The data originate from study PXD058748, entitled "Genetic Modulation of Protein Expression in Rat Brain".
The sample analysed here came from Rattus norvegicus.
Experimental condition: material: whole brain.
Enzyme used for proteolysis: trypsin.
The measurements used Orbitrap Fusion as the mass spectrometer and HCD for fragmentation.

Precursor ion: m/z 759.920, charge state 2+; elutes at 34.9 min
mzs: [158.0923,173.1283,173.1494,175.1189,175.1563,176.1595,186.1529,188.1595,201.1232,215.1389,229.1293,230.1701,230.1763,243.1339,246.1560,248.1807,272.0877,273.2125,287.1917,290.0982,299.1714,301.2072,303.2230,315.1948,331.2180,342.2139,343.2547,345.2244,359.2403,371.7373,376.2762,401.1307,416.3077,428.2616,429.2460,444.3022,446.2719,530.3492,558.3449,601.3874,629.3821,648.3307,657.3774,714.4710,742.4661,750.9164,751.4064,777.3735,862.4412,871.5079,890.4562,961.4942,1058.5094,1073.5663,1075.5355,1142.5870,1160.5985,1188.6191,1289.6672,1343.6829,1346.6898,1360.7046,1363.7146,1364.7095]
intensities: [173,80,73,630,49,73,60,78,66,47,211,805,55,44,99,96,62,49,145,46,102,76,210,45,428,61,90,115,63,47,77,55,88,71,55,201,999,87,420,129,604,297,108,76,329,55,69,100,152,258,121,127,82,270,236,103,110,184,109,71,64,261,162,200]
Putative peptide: [TMT6plex]-TLNALESDSLAR
Match probability: 99%
Alternatives: none close
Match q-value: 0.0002
Measured neutral mass: 1517.825 Da
Assigned peaks:
446.2719 → y4
230.1701 → whole tag
175.1189 → y1
629.3821 → b4
331.2180 → b1
558.3449 → b3
742.4661 → b5
648.3307 → y6
1073.5663 → b8
871.5079 → b6
1075.5355 → y10
229.1293 → y2-NH3
303.2230 → a1
444.3022 → b2
1188.6191 → y11
158.0923 → y1-NH3
601.3874 → a4
961.4942 → y9
890.4562 → y8
1160.5985 → b9
1142.5870 → b9-H2O
299.1714 → internal LNA
777.3735 → y7
246.1560 → y2
416.3077 → a2
530.3492 → a3
1058.5094 → y10-NH3
173.1283 → internal SL-CO
714.4710 → a5
428.2616 → y4-H2O
751.4064 → p-NH3²⁺
201.1232 → internal SL
359.2403 → y3
272.0877 → internal SDS-H2O
342.2139 → y3-NH3
750.9164 → p-H2O²⁺
429.2460 → y4-NH3
215.1389 → internal LE-CO
290.0982 → internal SDS
243.1339 → internal LE